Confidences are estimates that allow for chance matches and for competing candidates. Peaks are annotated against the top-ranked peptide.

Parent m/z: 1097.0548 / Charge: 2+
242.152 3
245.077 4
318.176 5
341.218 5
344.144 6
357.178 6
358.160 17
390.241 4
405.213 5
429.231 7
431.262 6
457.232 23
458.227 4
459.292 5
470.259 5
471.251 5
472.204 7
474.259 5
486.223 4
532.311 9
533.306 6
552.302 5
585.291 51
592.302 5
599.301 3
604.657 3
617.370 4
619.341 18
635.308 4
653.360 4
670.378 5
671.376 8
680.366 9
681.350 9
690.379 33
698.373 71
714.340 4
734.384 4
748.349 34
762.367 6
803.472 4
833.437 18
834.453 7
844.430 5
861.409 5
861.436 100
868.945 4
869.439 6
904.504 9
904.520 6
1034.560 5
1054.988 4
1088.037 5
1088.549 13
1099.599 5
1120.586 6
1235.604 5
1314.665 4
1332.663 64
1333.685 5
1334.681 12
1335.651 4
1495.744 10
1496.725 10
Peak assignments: 318.176 y3+ +NGK, 431.262 y4+ +I, 532.311 y5+ +T, 619.341 y6+ +S, 690.379 y7+ +A, 803.472 y8+ +L, 904.504 y9+ +T, 1120.586 y11+ +SE, 1235.604 y12+ +D, 1332.663 y13+ +P, 1495.744 y14+ +Y, 868.945 y16++ +QL, 358.160 b3+ +IDE, 457.232 b4+ +V, 585.291 b5+ +Q, 698.373 b6+ +L, 861.436 b7+ +Y, 1314.665 y13-H2O+, 680.366 b6-H2O+, 681.350 b6-NH3+, 670.378 a6+, 833.437 a7+, 1088.037 precursor-H2O++, 1088.549 precursor-NH3++, 242.152 internal QL, 245.077 internal DE, 341.218 internal VQL, 344.144 internal DEV, 357.178 internal EVQ, 405.213 internal QLY, 470.259 internal EVQL, 472.204 internal DEVQ
Top candidate: IDEVQLYPDSETLASTINGK
Probability: 99%
PTMs: none
Formula: C95H153N23O36
Explained intensity: 73%
Bond coverage: 14 of 19
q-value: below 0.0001
Measured neutral mass: 2192.095 Da
Residues whose order the peaks leave open: I1-E3, S10-E11, N18-K20

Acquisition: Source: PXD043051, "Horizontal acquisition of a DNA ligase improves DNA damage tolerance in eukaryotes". Sample: Adineta vaga. The sample: material: whole animal soluble protein extract. The peptides come from proteins digested with trypsin. The instrument was timsTOF Pro.